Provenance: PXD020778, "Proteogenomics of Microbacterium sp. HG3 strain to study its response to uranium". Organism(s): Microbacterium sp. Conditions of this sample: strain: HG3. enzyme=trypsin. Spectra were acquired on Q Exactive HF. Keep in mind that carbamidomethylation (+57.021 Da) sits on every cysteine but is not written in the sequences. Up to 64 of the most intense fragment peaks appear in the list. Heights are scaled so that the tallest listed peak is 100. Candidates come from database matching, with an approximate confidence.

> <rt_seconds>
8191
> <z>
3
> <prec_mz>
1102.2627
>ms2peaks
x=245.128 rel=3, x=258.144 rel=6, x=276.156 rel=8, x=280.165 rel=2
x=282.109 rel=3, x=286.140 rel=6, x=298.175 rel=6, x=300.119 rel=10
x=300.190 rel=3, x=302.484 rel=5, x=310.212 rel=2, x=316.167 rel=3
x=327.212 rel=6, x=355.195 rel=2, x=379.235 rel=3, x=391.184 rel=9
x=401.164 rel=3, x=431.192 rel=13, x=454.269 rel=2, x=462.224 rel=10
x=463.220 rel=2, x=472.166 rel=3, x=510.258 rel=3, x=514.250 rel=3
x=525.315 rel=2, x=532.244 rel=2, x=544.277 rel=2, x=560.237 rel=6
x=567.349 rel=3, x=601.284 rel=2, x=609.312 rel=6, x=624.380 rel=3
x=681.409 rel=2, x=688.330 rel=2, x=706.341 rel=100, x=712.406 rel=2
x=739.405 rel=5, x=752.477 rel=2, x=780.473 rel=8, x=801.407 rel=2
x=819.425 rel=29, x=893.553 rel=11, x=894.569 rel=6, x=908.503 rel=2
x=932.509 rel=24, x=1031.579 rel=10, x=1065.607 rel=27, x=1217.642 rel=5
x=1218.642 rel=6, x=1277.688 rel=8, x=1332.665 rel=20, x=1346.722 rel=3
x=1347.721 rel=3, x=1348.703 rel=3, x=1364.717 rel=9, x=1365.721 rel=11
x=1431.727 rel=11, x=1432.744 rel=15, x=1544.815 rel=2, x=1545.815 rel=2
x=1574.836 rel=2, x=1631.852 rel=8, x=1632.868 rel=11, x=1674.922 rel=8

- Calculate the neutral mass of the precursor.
  The value is 3303.766 Da, the product of (m/z − 1.00728) and 3.

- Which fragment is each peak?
  706.341 = y6 | 819.425 = y7 | 1065.607 = b11 | 932.509 = y8 | 1332.665 = y12 | 1432.744 = y28-NH3^2+ | 431.192 = int. PFAD | 1431.727 = y13 | 1365.721 = b14 13C | 893.553 = b9 | 1632.868 = y15 13C | 462.224 = y4 | 300.119 = int. PDS | 1031.579 = y9 | 391.184 = y3 | 1364.717 = b14 | 1277.688 = b13 | 1631.852 = y15 | 276.156 = y2 | 780.473 = b8 | 286.140 = int. IGD | 560.237 = int. PFADE | 327.212 = b3 | 1218.642 = y11 13C | 258.144 = y2-H2O | 298.175 = int. PTV | 1217.642 = y11 | 316.167 = int. PFA | 567.349 = int. PTVGVI | 1347.721 = b14-H2O 13C | 401.164 = int. VDDA | 282.109 = int. PDS-H2O | 1346.722 = b14-H2O | 624.380 = b6 | 245.128 = int. PF | 300.190 = int. LVS | 510.258 = int. PDSPL | 801.407 = y7-H2O | 525.315 = b5 | 1545.815 = y14 13C | 688.330 = y6-H2O | 1574.836 = b16 | 280.165 = int. PTV-H2O | 1544.815 = y14 | 454.269 = int. PTVGV | 310.212 = int. PLV | 752.477 = a8 | 681.409 = b7 | 355.195 = int. PTVG

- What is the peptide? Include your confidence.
  GRIPTVGVIGDPDSPLVSLVDDAVLLPFADEK [99%]

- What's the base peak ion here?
  m/z 706.341 represents y6, namely the last 6 residues (PFADEK), charge 1+.

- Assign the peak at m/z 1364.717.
  m/z 1364.717 is labelled b14, which refers to the first 14 residues (GRIPTVGVIGDPDS), charge 1+.